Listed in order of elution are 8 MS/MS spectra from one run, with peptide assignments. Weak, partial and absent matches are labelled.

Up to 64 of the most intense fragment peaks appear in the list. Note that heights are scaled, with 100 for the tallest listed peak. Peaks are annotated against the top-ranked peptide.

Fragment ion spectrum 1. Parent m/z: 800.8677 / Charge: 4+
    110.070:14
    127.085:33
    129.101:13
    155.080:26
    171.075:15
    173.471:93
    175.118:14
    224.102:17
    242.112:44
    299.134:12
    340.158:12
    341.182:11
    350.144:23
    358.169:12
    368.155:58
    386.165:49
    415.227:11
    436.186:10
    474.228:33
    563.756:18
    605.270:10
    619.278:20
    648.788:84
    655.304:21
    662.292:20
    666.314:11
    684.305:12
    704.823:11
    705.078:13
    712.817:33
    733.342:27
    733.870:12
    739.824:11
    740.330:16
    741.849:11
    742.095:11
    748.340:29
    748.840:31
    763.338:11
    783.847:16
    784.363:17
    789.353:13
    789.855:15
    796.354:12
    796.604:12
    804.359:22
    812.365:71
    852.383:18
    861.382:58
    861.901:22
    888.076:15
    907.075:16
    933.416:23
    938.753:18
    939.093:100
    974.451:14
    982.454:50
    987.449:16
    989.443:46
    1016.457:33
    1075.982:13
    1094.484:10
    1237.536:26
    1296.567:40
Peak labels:
175.118 → y1+ +R
474.228 → y4+ +P(ox)GE
605.270 → y5+ +M
662.292 → y6+ +G
804.359 → y8+ +AA
861.382 → y9+ +G
989.443 → y10+ +Q
563.756 → y11++ +H
1296.567 → y13+ +P(ox)G
648.788 → y13++
684.305 → y14++ +A
712.817 → y15++ +G
748.340 → y16++ +A
783.847 → y17++ +A
812.365 → y18++ +G
861.901 → y19++ +V
982.454 → y22++ +P(ox)GA
655.304 → y22+++
939.093 → y31+++
155.080 → b2+ +GP
242.112 → b3+ +S
299.134 → b4+ +G
386.165 → b5+ +S
1237.536 → b14+
619.278 → b14++
739.824 → b17++ +P(ox)GA
789.353 → b18++ +V
224.102 → b3-H2O+
368.155 → b5-H2O+
127.085 → a2+
358.169 → a5+
796.354 → prec-H2O++++
796.604 → prec-NH3++++
171.075 → internal P(ox)G
341.182 → internal P(ox)GAV
110.070 → Imm-H
740.330 → b17++ iso1
748.840 → y16++ iso1
789.855 → b18++ iso1
Interpretation: GPSGSPGPDGNKGEP(ox)GAVGAAGAP(ox)GHQGAAGMP(ox)GER
P(correct): 0.70

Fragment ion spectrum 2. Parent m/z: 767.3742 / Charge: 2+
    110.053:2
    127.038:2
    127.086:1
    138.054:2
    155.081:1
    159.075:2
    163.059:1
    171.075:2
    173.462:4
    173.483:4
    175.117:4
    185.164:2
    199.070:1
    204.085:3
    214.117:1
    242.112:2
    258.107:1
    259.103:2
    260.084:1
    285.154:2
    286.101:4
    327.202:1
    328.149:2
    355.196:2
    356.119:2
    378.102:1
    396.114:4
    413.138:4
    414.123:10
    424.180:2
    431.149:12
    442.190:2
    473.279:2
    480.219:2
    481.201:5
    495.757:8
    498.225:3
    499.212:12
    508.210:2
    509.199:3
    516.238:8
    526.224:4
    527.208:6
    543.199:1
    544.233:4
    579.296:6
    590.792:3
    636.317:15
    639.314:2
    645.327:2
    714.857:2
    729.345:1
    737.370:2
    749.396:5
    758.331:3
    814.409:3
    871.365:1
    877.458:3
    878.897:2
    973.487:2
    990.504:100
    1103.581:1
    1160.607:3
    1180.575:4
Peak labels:
175.117 → y1+ +R
579.296 → y5+
636.317 → y6+ +G
749.396 → y7+ +I
877.458 → y9+ +GA
990.504 → y10+ +P(ox)
495.757 → y10++
1103.581 → y11+ +I
1160.607 → y12+ +G
260.084 → b3+ +DGS
431.149 → b5+ +NG
544.233 → b6+ +I
356.119 → b4-H2O+
413.138 → b5-H2O+
414.123 → b5-NH3+
526.224 → b6-H2O+
527.208 → b6-NH3+
516.238 → a6+
127.086 → internal GP-CO
155.081 → internal GP
171.075 → internal P(ox)G
242.112 → internal P(ox)GA
259.103 → internal GSN
285.154 → internal NGI
355.196 → internal IP(ox)GA
Interpretation: DGSNGIP(ox)GAIGPP(ox)GHR
P(correct): 0.70

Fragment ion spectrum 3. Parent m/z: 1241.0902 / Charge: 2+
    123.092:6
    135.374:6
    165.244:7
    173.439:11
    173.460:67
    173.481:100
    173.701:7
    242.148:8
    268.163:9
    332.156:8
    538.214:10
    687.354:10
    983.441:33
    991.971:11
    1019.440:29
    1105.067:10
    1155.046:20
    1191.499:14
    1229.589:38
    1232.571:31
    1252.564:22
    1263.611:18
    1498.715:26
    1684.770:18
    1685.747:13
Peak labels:
687.354 → y7+
1229.589 → y13+
1498.715 → y16+ +P(ox)GV
1684.770 → y18+ +GE
991.971 → y21++ +GP(ox)K
1155.046 → y25++
983.441 → b11+
1252.564 → b14+ +P(ox)GV
538.214 → b7-H2O+
1232.571 → prec-NH3++
Interpretation: GDTGPAGP(ox)KGEP(ox)GVP(ox)GESGVAGVMGPR
P(correct): 0.35

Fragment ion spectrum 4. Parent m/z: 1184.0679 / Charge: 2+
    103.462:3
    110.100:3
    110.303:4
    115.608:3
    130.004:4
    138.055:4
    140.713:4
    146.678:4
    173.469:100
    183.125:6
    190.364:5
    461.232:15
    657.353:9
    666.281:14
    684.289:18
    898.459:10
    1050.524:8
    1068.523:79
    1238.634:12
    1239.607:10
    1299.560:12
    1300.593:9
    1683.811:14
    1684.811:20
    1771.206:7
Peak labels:
461.232 → y5+
657.353 → y7+ +PV
898.459 → y10+ +P(ox)AG
1068.523 → y12+ +P(ox)G
1238.634 → y14+ +GL
1683.811 → y18+
684.289 → b8+
1050.524 → y12-H2O+
666.281 → b8-H2O+
1684.811 → y18+ iso1
Interpretation: GEQGPSGAP(ox)GFQGLP(ox)GP(ox)AGPVGEAGK
P(correct): 0.35

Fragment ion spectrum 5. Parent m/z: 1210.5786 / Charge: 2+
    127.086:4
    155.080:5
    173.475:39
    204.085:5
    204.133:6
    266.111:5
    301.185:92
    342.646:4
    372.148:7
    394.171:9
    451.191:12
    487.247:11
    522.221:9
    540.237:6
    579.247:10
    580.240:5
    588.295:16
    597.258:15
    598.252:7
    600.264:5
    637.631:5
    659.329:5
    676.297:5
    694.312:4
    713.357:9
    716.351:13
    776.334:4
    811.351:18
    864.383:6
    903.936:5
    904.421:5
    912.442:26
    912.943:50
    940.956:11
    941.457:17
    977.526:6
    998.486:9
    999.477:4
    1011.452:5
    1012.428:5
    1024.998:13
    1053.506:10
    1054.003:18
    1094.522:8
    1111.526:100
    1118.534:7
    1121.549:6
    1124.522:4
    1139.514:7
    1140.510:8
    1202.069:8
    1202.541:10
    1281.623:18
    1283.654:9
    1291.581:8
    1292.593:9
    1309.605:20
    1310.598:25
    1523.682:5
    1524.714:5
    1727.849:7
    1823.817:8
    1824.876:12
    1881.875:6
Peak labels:
204.133 → y2+ +GK
301.185 → y3+ +P
487.247 → y5+ +GE
588.295 → y6+ +T
659.329 → y7+ +A
716.351 → y8+ +G
941.457 → y10+ +PQ
998.486 → y11+ +G
1111.526 → y12+ +P(ox)
1281.623 → y14+ +GL
912.442 → y19++
940.956 → y20++ +G
1024.998 → y22++ +PA
1053.506 → y23++ +G
372.148 → b4+
540.237 → b6+ +PA
597.258 → b7+ +G
694.312 → b8+ +P
864.383 → b10+ +P(ox)G
1011.452 → b11+ +F
1139.514 → b12+ +Q
1309.605 → b14+ +GL
903.936 → y19-NH3++
451.191 → b5-H2O+
522.221 → b6-H2O+
579.247 → b7-H2O+
676.297 → b8-H2O+
1291.581 → b14-H2O+
1292.593 → b14-NH3+
1202.069 → prec-NH3++
127.086 → internal GP-CO
155.080 → internal GP
912.943 → y19++ iso1
1054.003 → y23++ iso1
1140.510 → b12+ iso1
1310.598 → b14+ iso1
Interpretation: GEQGPAGPP(ox)GFQGLP(ox)GPQGATGEPGK
P(correct): 0.70

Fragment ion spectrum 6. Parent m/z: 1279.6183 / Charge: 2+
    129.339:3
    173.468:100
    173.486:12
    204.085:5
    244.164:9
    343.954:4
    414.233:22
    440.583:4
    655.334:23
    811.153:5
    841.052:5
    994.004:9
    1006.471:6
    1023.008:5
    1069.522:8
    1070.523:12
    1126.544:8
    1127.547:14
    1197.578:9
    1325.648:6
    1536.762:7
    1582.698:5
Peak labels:
244.164 → y2+ +PK
414.233 → y4+ +P(ox)G
655.334 → y7+ +P(ox)GA
1069.522 → y11+
1126.544 → y12+ +G
1197.578 → y13+ +A
1325.648 → y15+ +GA
Interpretation: GADGNTGPAGPAGPLGAAGPP(ox)GFP(ox)GAP(ox)GPK
P(correct): 0.35

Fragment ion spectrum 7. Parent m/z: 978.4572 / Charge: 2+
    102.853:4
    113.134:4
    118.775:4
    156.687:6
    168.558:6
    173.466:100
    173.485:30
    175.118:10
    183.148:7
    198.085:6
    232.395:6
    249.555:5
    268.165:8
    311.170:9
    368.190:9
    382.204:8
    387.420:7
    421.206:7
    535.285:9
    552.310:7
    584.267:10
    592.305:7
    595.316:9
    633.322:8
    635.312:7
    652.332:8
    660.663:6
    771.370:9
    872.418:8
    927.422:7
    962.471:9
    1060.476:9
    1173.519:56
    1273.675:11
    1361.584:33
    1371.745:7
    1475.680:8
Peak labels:
175.118 → y1+ +R
771.370 → y8+
872.418 → y9+ +T
1060.476 → y11+ +GM
1173.519 → y12+ +P(ox)
1361.584 → y14+ +GM
198.085 → b2+ +(carb)-GP
311.170 → b3+ +L
368.190 → b4+ +G
595.316 → b6+ +NI
652.332 → b7+ +G
635.312 → b7-NH3+
268.165 → internal PLG
382.204 → internal PLGN
552.310 → internal PLGNIG
Interpretation: (carb)-GPLGNIGMP(ox)GMTGPQGEAGR
P(correct): 0.40

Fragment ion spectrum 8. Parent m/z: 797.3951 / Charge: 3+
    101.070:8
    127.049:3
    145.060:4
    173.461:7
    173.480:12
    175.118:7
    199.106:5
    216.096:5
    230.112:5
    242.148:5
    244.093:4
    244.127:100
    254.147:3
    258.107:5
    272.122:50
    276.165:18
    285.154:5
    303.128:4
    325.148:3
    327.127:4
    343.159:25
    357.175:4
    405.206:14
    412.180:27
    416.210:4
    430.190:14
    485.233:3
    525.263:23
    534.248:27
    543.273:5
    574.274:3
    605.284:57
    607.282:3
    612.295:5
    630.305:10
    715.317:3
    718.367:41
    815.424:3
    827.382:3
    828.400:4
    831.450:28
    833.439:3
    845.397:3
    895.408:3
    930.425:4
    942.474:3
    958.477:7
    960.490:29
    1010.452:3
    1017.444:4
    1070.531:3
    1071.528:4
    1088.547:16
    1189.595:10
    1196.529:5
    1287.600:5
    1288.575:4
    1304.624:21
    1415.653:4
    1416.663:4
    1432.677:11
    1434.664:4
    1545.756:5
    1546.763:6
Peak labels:
175.118 → y1+ +R
276.165 → y2+ +T
405.206 → y3+ +E
534.248 → y4+ +E
605.284 → y5+ +A
718.367 → y6+ +L
831.450 → y7+ +L
960.490 → y8+ +E
1088.547 → y9+ +Q
1189.595 → y10+ +T
1304.624 → y11+ +D
1432.677 → y12+ +Q
1545.756 → y13+ +L
272.122 → b2+ +(cam)-DV
343.159 → b3+ +A
430.190 → b4+ +S
543.273 → b5+ +L
630.305 → b6+ +S
845.397 → b8+ +SQ
958.477 → b9+ +L
942.474 → y8-H2O+
1070.531 → y9-H2O+
1071.528 → y9-NH3+
1287.600 → y11-NH3+
1415.653 → y12-NH3+
325.148 → b3-H2O+
412.180 → b4-H2O+
525.263 → b5-H2O+
612.295 → b6-H2O+
827.382 → b8-H2O+
145.060 → a1+
244.127 → a2+
216.096 → internal SQ
230.112 → internal TQ
242.148 → internal QL
244.093 → internal QD
258.107 → internal QE
303.128 → internal SSQ
357.175 → internal LQD
416.210 → internal LSSQ
485.233 → internal QLQD
101.070 → Imm-Q
1416.663 → y12-NH3+ iso1
1546.763 → y13+ iso1
Interpretation: (cam)-DVASLSSQLQDTQELLAEETR
P(correct): 0.65
Next best: D(cam)VASLSSQLQDTQELLAEETR (0.05)

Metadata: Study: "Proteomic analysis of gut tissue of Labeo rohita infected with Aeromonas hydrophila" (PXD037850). The material is from Labeo rohita. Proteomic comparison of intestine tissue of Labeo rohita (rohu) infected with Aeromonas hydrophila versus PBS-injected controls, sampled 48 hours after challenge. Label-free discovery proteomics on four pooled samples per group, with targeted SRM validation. Digestion of the proteins employed trypsin. Spectra were recorded on Orbitrap Fusion using HCD fragmentation.